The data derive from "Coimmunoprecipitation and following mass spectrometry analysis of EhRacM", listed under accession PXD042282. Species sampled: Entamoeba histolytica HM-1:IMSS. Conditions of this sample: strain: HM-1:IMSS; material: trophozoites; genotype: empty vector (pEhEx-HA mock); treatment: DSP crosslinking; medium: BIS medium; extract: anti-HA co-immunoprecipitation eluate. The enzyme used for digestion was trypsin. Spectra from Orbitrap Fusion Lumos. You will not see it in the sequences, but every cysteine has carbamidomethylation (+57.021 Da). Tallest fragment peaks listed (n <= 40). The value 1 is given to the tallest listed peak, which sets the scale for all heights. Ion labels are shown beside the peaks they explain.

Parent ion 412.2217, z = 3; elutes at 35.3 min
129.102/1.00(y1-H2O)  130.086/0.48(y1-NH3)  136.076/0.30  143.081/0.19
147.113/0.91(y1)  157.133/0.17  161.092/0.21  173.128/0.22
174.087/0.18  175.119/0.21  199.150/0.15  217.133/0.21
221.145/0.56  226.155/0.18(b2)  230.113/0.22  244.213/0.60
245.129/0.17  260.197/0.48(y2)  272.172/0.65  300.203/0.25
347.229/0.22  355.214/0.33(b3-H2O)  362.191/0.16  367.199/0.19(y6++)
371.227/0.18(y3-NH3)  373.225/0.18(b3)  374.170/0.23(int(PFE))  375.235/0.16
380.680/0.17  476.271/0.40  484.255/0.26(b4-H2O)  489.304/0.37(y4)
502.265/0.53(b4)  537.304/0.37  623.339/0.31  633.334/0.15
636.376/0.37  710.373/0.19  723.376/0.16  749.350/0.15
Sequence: KPFEPM[Oxidation]TQLK [confident]
Modified residues: oxidation on M6; Formula: C56H91N13O16S; Theoretical neutral mass: 1233.6427 Da; Matched intensity: 43%; Source protein: Protein TRANSPARENT TESTA GLABRA (EHI_105120, C4M117); Residues: 239-248; Order taken from the database: K1-P2, P5-M6, T7-Q8
Further peaks fit a co-eluting peptide: NSFESIK, 2+, precursor 412.71. Ions: y3 347.229, y4 476.271, y5 623.339, y6 710.373